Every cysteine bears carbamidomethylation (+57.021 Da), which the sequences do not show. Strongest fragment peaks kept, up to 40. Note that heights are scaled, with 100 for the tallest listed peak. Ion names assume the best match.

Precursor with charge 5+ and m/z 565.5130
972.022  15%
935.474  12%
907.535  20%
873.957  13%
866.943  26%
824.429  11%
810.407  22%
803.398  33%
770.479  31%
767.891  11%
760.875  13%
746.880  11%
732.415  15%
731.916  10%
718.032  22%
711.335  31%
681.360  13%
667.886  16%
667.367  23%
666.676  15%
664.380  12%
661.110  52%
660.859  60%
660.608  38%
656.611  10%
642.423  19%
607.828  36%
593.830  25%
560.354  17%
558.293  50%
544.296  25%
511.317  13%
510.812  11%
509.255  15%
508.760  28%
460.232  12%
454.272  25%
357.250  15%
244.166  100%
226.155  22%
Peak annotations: no assignments
Candidates: not identified
Neutral mass: 2822.529 Da

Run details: The sample was prepared from Homo sapiens. Cleaved with trypsin. Mass spectrometer Q Exactive HF, fragmentation HCD.